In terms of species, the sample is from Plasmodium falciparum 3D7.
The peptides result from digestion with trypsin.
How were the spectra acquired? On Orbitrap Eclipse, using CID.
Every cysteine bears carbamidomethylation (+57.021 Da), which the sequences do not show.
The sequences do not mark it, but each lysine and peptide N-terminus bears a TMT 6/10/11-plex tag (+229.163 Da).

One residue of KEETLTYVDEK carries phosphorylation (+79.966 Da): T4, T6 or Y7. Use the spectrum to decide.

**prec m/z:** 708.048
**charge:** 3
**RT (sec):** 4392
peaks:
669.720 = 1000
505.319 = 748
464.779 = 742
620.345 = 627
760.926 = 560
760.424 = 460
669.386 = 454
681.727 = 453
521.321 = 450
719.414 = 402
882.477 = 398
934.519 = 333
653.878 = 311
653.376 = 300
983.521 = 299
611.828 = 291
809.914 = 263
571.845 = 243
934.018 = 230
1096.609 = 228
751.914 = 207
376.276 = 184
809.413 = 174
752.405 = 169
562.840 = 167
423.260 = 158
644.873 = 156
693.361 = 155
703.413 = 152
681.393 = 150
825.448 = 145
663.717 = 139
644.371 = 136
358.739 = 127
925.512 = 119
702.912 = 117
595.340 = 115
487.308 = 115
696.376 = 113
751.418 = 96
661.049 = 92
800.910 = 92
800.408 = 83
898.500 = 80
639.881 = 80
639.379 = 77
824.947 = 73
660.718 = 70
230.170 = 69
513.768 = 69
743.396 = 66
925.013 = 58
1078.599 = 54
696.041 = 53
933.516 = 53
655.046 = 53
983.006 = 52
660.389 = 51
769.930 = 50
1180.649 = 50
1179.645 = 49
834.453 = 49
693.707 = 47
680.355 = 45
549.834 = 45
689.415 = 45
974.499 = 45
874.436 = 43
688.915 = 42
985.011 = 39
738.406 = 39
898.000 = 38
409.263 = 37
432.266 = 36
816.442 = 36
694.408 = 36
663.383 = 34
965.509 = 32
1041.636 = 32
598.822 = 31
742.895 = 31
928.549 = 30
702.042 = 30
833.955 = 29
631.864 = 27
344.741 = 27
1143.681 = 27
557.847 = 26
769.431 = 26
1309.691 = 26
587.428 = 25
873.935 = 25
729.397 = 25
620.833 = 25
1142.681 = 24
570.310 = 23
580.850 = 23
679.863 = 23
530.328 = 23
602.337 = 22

Ion evidence (b4++ at 513.768, y6 at 983.521 and y7 at 1096.609) fits T4, not T6. Evidence: y5 at 882.477, y6 at 983.521 and y7 at 1096.609. Fits T4. Does not fit Y7. The modification is on T4: KEET[Phospho]LTYVDEK.

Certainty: 99%
Annotated peaks: y1 (376.28) | y2 (505.32) | y3 (620.35) | y4 (719.41) | y5 (882.48) | y6 (983.52) | y7 (1096.61) | b1 (587.43) | b2++ (358.74) | b3++ (423.26) | b4++ (513.77) | b5++ (570.31) | b6++ (620.83) | b9++ (809.41) | b10++ (873.94) | y2-H2O (487.31) | y3-H2O (602.34) | y6-H2O (965.51) | y7-H2O (1078.60) | y8-H3PO4 (1179.65) | b4-H3PO4 (928.55) | b4-H3PO4++ (464.78) | b5-H3PO4 (1041.64) | b5-H3PO4++ (521.32) | b6-H3PO4 (1142.68) | b6-H3PO4++ (571.85) | b6-H2O++ (611.83) | b7-H3PO4++ (653.38) | b7-H2O++ (693.36) | b8-H3PO4++ (702.91) | b8-H2O++ (742.90) | b9-H3PO4++ (760.42) | b9-H2O++ (800.41) | b10-H3PO4++ (824.95) | precursor-H2O+++ (702.04) | cleaved tag (230.17) | b7-H3PO4++ isotope (653.88) | b8-H3PO4++ isotope (703.41) | b9-H3PO4++ isotope (760.93) | b9-H2O++ isotope (800.91) | b9++ isotope (809.91) | b10++ isotope (874.44) | b6-H3PO4 isotope (1143.68) | y8-H3PO4 isotope (1180.65)